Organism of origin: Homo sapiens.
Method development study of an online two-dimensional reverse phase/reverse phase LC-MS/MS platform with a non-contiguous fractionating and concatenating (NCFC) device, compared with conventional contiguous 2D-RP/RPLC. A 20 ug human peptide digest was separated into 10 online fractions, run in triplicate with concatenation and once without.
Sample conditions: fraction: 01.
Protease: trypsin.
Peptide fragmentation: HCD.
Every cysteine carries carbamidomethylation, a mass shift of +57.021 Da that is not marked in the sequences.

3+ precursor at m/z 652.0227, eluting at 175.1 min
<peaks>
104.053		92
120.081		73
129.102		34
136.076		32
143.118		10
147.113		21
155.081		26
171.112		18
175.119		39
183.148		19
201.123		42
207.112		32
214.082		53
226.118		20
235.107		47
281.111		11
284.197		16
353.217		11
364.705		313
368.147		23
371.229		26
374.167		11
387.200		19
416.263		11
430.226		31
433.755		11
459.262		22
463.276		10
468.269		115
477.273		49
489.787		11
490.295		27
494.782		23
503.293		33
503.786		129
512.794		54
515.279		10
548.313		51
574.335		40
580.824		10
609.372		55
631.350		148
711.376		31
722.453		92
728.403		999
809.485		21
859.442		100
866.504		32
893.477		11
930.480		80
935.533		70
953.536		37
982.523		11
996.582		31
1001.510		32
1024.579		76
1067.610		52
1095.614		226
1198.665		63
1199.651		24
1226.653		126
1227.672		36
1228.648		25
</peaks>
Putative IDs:
  LREPLLSGSAAMPGASLQR [almost certain, 99%]
PTMs: none
Calculated mass: 1953.0466 Da
Matched intensity: 83%
Cleavages seen: 13 of 18
Protein's organism: Homo sapiens
Residues whose order the peaks leave open: L1-L5, L17-Q18
Assigned peaks:
- M immonium, 104.053
- internal-PG, 155.081
- y1, 175.119
- internal-LS, 201.123
- internal-PGA, 226.118
- b6-17^2, 353.217
- y7^2, 364.705
- internal-LLSG, 371.229
- y3, 416.263
- y8^2, 430.226
- b8^2, 433.755
- b9-18^2, 468.269
- b9^2, 477.273
- y4, 503.293
- b10-18^2, 503.786
- b10^2, 512.794
- b11^2, 548.313
- y5, 574.335
- b5, 609.372
- y6, 631.350
- y7-17, 711.376
- b6, 722.453
- y7, 728.403
- b7, 809.485
- y8, 859.442
- b8, 866.504
- y9, 930.480
- b9-18, 935.533
- b9, 953.536
- a10, 996.582
- y10, 1001.510
- b10, 1024.579
- b11, 1095.614
- a12, 1198.665
- b12, 1226.653